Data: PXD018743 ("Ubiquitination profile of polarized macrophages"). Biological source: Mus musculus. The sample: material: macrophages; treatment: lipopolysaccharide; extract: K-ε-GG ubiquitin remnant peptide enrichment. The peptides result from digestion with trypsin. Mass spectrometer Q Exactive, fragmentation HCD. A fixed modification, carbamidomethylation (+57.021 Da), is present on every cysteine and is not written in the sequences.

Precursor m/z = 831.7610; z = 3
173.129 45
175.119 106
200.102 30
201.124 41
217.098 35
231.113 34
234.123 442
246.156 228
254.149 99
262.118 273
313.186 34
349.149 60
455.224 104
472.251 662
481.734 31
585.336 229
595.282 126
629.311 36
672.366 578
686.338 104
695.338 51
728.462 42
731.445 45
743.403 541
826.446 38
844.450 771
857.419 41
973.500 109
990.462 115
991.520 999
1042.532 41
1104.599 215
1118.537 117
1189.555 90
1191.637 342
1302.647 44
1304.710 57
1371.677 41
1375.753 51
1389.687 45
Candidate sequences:
  NFSGK[+114.0429]DNIQALSIFTASLPEAR (prob. 0.99)
Formula: C109H173N31O36 | Intensity explained: 93% | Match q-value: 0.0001 | Protein match: E3 ubiquitin-protein ligase RNF213 (Rnf213, E9Q555) | Protein's organism: Mus musculus
Fragment assignments:
173.129 45 int. LS-CO
175.119 106 y1
200.102 30 int. QA
201.124 41 int. LS
217.098 35 ?
231.113 34 ?
234.123 442 a2
246.156 228 y2
254.149 99 ?
262.118 273 b2
313.186 34 int. IQA
349.149 60 b3
455.224 104 y4-NH3
472.251 662 y4
481.734 31 ?
585.336 229 y5
595.282 126 b10++
629.311 36 ?
672.366 578 y6
686.338 104 b12-H2O++
695.338 51 b12++
728.462 42 ?
731.445 45 ?
743.403 541 y7
826.446 38 y8-H2O
844.450 771 y8
857.419 41 ?
973.500 109 y9-H2O
990.462 115 b8
991.520 999 y9
1042.532 41 ?
1104.599 215 y10
1118.537 117 ?
1189.555 90 b10
1191.637 342 y11
1302.647 44 b11
1304.710 57 y12
1371.677 41 b12-H2O
1375.753 51 y13
1389.687 45 b12